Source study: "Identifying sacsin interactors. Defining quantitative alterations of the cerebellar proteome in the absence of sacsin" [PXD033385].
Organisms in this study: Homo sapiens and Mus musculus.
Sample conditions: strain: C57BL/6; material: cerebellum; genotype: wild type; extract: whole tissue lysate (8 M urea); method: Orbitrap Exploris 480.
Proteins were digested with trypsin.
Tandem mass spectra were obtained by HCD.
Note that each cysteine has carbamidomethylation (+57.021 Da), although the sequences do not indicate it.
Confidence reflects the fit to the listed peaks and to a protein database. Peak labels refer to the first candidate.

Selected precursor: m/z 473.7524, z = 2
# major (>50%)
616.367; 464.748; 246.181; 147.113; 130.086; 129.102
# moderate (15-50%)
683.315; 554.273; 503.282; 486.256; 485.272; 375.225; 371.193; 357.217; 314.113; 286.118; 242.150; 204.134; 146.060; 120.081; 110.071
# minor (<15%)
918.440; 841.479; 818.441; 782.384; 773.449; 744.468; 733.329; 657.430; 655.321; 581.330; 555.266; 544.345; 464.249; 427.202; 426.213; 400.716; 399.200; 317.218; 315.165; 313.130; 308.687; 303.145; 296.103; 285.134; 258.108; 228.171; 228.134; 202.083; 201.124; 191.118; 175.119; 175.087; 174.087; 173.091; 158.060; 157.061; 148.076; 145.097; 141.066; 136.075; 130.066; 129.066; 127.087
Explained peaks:
147.113  y(1)
246.181  y(2)
375.225  y(3)
503.282  y(4)
616.367  y(5)
308.687  y(5)(2+)
818.441  y(6)
129.102  y(1)-18
130.086  y(1)-17
228.171  y(2)-18
357.217  y(3)-18
485.272  y(4)-18
486.256  y(4)-17
400.716  y(6)-18(2+)
313.130  b(2)-18
314.113  b(2)-17
426.213  b(3)-18
427.202  b(3)-17
554.273  b(4)-18
683.315  b(5)-18
782.384  b(6)-18
303.145  a(2)
464.748  precursor-18(2+)
242.150  int LQ
258.108  int QE
371.193  int LQE
Sequences that fit:
  QW[+15.9949]LQEVK [90%]
Modified residues: oxidation on W2
Molecular formula: C43H67N11O13
Theoretical neutral mass: 945.4920 Da
Intensity explained: 65%
Bonds covered: 6 of 6
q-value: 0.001
Observed mass: 945.490 Da
Order not fixed by the main ion series: none